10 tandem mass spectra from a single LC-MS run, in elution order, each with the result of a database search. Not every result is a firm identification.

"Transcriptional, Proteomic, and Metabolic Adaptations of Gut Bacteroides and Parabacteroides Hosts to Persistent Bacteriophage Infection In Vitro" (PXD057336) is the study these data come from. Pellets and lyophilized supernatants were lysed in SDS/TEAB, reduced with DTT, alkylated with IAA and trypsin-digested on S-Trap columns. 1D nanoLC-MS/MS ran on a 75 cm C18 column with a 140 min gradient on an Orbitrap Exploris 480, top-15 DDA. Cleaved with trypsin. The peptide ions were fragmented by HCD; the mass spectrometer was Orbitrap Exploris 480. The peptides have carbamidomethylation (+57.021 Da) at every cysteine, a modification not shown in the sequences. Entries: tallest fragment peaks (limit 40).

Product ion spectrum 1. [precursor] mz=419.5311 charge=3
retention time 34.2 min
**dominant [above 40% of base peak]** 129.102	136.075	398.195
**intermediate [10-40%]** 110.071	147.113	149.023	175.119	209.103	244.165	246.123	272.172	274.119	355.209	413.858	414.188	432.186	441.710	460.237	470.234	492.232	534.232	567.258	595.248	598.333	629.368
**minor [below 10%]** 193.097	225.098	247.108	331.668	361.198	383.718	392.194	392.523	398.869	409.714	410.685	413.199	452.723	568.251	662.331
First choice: QYT(-18.01)GYKDM(+15.99)PR 55%
Neutral mass: 1255.571 Da
Fragment annotation:
ion	m/z
Y immonium	136.075
y1	175.119
y2	272.172
b2-H2O	274.119
y5^2	331.668
y3-CH4SO	355.209
parent-CH4SO^3	398.195
y7-CH4SO^2	409.714
b7-H2O^2	410.685
y6^2	413.199
parent-NH3^3	413.858
b4	432.186
y7^2	441.710
y4-CH4SO	470.234
y4	534.232
a5	567.258
b5	595.248
y5-CH4SO	598.333
y5	662.331

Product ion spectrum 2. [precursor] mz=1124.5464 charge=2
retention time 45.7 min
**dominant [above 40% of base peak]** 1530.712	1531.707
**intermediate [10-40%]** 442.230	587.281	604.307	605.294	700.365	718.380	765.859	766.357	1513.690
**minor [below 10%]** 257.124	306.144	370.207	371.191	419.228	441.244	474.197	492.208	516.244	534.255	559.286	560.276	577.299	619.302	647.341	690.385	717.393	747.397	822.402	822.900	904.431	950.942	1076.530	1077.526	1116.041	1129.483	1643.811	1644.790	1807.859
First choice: LANAAYIPQNDNTN(+0.98)KTDQQK 45%; or LANAAYIPQNDN(+0.98)TNKTDQQK 20%; or LANAAYIPQN(+0.98)DNTNKTDQQK 10%
The fragments leave the site open.
Neutral mass: 2247.078 Da
Fragment annotation (best match):
ion	m/z
int(QQ)	257.124
int(AAY)	306.144
b4	370.207
int(AAYI)	419.228
b5	441.244
b6-NH3	587.281
b6	604.307
y5	619.302
b7-NH3	700.365
b7	717.393
y6	747.397
y13^2	766.357
y14^2	822.900
y15^2	904.431
y9	1077.526
parent-NH3^2	1116.041
y13-H2O	1513.690
y13	1531.707
y14	1644.790
y15	1807.859

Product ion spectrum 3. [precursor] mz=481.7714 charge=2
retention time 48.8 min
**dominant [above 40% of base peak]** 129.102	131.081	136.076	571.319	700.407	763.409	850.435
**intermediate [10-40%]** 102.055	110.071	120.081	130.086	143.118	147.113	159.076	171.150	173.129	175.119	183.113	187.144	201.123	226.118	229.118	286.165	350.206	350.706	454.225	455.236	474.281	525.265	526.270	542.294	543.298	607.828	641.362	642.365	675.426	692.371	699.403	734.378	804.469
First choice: unknown
Neutral mass: 961.528 Da

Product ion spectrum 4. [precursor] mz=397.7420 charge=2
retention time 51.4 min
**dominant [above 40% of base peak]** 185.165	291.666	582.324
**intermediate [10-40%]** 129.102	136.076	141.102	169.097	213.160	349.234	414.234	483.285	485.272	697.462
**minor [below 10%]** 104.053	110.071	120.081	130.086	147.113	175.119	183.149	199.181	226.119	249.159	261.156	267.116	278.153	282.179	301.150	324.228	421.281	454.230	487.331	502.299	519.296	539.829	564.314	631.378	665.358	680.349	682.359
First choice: VIPALN(-17.03)GK 70%
Neutral mass: 793.469 Da
Fragment annotation:
ion	m/z
y1-H2O	129.102
y1-NH3	130.086
int(PA-CO)	141.102
y1	147.113
int(PA)	169.097
a2	185.165
b2	213.160
int(IPA)	282.179
y6^2	291.666
y3	301.150
y4	414.234
y5	485.272
y6	582.324

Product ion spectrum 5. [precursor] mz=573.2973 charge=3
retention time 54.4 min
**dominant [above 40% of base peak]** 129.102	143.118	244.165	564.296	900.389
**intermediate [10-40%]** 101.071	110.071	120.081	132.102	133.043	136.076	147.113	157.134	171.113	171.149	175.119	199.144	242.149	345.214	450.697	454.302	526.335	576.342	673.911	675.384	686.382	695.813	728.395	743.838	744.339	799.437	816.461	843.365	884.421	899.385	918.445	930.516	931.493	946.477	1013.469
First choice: KAIGGVCLNEGCIPTK via the M+1 peak 80%
Neutral mass: 1716.870 Da (M+1 peak)
Fragment annotation:
ion	m/z
y1-H2O	129.102
C(cam) immonium	133.043
y1	147.113
y3	345.214
b6	526.335
y8	918.445

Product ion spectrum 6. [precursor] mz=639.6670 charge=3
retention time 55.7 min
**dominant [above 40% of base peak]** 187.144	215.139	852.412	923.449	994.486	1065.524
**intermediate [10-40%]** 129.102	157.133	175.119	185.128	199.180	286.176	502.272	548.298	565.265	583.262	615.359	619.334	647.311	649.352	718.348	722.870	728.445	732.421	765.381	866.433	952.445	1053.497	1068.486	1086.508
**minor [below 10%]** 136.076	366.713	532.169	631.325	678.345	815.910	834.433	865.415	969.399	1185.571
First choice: VN(+0.98)DREVVDGTVIAMNKR 65%
Neutral mass: 1915.979 Da
Fragment annotation:
ion	m/z
y1	175.119
y6^2	366.713
y4	548.298
y5	619.334
y6	732.421
b10	1086.508
b11	1185.571

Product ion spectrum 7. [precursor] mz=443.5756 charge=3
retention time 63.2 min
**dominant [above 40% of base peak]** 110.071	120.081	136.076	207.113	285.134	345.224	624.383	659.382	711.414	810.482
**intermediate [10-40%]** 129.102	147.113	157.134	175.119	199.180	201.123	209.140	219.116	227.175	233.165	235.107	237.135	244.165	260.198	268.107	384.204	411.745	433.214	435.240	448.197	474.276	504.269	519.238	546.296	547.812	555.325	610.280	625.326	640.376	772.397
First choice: AYFHVSPS(-18.01)IGIR 85%
Chemical formula: C63H93N17O15
Error: +1.0 ppm
Backbone bonds with an ion: 7 of 11
Neutral mass: 1327.705 Da
Order taken from the database: A1-Y2, P7-I9, G10-I11
Fragment annotation:
ion	m/z
H immonium	110.071
F immonium	120.081
Y immonium	136.076
y1	175.119
a2	207.113
int(HV-CO)	209.140
b2	235.107
int(HV)	237.135
int(FH)	285.134
y3	345.224
int(FHV)	384.204
int(YFH)	448.197
y9^2	474.276
b4	519.238
y10^2	547.812
y6	624.383
y7	711.414
y8	810.482

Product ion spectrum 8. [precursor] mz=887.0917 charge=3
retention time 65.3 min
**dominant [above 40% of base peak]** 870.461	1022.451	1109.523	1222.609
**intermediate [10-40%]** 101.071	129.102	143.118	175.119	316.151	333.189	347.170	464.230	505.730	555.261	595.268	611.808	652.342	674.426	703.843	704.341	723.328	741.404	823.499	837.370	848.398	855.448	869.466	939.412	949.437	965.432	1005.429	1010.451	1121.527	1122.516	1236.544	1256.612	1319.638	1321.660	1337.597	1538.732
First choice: AVSEATNHEAVLVTDVGQNQMMSAR via the M+1 peak 99%
Chemical formula: C108H180N34O40S2
Backbone bonds with an ion: 15 of 24
Neutral mass: 2658.253 Da (M+1 peak)
Order taken from the database: A1-E9, S23-A24
Fragment annotation:
ion	m/z
Q immonium	101.071
a2	143.118
y1	175.119
int(VSE)	316.151
y3	333.189
y4	464.230
b10^2	505.730
b11^2	555.261
y5	595.268
b12^2	611.808
b13-H2O^2	652.342
y6	723.328
y7	837.370
b9	939.412
y8	965.432
y9-NH3	1005.429
b10	1010.451
y9	1022.451
b11	1109.523
y10	1121.527
b12	1222.609
y11	1236.544
b13	1321.660
y12	1337.597

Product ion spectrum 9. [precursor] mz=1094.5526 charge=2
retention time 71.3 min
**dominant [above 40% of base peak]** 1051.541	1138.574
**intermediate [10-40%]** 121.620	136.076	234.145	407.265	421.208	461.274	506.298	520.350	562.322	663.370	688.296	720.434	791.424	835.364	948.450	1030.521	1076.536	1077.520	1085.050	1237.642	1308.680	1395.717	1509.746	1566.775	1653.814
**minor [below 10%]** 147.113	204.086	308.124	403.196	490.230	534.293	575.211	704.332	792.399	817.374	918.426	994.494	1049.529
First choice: LSYGLSGNSAVSPYQTTGGLSK via the M+1 peak 99%
Chemical formula: C95H151N25O34
Backbone bonds with an ion: 15 of 21
Neutral mass: 2187.091 Da (M+1 peak)
Order taken from the database: L1-G4, P13-Y14, G18-L20
Fragment annotation:
ion	m/z
Y immonium	136.076
y1	147.113
y2	234.145
int(SYG)	308.124
b4-H2O	403.196
b4	421.208
y5	461.274
int(PYQT)	490.230
a5	506.298
b5	534.293
y6	562.322
y7	663.370
y8	791.424
b8	792.399
b11	1049.529
y10	1051.541
parent-H2O^2	1085.050
y11	1138.574
y12	1237.642
y13	1308.680
y14	1395.717
y15	1509.746
y16	1566.775
y17	1653.814

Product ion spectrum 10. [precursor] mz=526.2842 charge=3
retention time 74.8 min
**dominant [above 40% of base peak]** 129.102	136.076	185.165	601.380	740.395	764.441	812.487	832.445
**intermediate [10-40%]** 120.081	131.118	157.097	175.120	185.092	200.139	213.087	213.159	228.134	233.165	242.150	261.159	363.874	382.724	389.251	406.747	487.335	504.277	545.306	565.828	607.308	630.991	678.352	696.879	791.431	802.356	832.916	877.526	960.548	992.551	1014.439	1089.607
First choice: PSFDGLKSENIITR 99%
Chemical formula: C69H113N19O23
Error: +3.2 ppm
Backbone bonds with an ion: 6 of 13
Neutral mass: 1575.831 Da
Order taken from the database: F3-D4, G5-L6, K7-I11, I12-T13
Fragment annotation:
ion	m/z
F immonium	120.081
a2	157.097
y1	175.120
b2	185.092
y3	389.251
y10^2	565.828
y12^2	696.879
y13^2	740.395
y8	960.548